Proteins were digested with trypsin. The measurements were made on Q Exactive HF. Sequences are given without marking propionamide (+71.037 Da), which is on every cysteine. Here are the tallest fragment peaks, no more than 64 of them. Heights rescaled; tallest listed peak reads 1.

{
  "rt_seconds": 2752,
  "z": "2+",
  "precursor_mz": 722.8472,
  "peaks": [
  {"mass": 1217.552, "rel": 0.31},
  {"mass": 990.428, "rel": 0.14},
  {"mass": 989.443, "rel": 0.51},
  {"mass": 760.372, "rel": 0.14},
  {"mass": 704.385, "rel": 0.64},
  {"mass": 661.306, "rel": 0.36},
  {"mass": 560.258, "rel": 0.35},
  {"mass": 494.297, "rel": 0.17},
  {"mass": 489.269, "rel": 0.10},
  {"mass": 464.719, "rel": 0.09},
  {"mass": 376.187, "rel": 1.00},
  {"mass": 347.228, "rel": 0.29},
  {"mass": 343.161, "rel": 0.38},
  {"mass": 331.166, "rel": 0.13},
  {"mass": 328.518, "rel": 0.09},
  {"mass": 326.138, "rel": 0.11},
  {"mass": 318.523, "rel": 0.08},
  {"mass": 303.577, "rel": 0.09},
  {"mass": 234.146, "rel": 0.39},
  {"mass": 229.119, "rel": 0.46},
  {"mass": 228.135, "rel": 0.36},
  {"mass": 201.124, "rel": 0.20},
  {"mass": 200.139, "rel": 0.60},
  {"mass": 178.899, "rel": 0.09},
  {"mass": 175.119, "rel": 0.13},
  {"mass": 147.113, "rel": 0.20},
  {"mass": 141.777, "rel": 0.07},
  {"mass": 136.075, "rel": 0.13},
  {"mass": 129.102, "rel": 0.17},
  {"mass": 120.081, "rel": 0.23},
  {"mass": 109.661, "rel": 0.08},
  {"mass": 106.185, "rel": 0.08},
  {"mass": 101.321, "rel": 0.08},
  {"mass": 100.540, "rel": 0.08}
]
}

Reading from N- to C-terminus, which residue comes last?
R = arginine.

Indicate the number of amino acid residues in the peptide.
Number of residues: 12.

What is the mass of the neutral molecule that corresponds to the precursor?
Mass (neutral) 1443.680 Da, computed as (m/z − 1.00728) × 2.

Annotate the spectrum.
- 175.119: y1
- 560.258: y4
- 661.306: y5
- 760.372: y6
- 989.443: y8
- 1217.552: y10
- 228.135: b2
- 343.161: b3
- 326.138: b3-17
- 200.139: a2

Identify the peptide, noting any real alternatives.
NIDINDVTPNCR (99%)

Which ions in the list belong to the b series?
b2 and b3.

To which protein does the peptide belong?
26S proteasome regulatory subunit 8 (PSMC5, P62194), residues 102 to 113.

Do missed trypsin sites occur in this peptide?
Zero.